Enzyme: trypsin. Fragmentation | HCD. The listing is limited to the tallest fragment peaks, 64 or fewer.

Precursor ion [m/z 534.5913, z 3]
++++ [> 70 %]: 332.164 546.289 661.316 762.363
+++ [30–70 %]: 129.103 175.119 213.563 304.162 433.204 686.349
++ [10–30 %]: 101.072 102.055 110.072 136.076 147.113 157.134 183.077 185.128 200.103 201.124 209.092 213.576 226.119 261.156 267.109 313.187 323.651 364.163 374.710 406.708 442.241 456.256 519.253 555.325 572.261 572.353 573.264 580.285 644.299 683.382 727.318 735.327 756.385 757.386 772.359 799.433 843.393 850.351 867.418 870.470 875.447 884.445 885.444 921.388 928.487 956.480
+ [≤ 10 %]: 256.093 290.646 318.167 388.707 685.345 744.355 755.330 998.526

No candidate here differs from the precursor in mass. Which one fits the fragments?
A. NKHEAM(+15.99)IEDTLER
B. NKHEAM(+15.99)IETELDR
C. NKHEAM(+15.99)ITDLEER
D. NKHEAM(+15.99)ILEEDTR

Option C. b and y ions matched: 9 for A, 8 for B, 12 for C and 8 for D.

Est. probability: 99%
Assigned peaks: 102.055 is imm. E | 110.072 is imm. H | 175.119 is y1 | 226.119 is b2-NH3 | 290.646 is b5^2 | 304.162 is y2 | 332.164 is internal AM(+15.99)I | 364.163 is b6^2 | 433.204 is y3 | 546.289 is y4 | 580.285 is b5 | 661.316 is y5 | 727.318 is b6 | 744.355 is y12^2 | 762.363 is y6 | 875.447 is y7
Likely co-fragmented peptide: RLGDLQADSEESQR (3+), giving 442.241 is b4 | 519.253 is y4 | 555.325 is b5 | 683.382 is b6 | 735.327 is y6 | 850.351 is y7 | 921.388 is y8 | 956.480 is b9